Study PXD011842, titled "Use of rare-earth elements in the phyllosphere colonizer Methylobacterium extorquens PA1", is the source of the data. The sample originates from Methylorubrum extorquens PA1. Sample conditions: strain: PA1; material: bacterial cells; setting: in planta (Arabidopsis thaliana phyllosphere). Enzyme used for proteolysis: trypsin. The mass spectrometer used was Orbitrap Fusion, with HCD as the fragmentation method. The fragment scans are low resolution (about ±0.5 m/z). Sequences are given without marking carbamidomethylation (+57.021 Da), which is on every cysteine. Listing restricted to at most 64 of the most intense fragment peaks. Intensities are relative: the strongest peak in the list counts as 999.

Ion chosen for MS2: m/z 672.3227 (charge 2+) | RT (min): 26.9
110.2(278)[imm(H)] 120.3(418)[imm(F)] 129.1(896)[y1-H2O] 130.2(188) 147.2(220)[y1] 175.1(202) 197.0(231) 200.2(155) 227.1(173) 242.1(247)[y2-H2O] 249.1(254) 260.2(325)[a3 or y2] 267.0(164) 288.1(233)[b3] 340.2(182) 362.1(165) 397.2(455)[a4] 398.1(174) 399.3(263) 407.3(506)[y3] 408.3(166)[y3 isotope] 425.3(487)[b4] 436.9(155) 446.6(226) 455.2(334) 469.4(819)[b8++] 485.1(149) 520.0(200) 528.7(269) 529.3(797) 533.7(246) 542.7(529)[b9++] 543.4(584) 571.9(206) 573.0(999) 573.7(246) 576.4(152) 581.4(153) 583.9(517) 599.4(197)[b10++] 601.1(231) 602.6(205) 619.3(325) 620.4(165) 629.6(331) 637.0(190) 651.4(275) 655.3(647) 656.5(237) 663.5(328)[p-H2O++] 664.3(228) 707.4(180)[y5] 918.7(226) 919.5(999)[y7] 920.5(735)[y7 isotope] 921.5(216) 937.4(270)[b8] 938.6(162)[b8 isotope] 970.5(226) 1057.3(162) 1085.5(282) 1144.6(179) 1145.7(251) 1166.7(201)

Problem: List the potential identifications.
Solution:
* GTEHPDYHFIK	near certain

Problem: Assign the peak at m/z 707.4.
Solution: m/z 707.4 represents y5, namely the last 5 residues (YHFIK), charge 1+.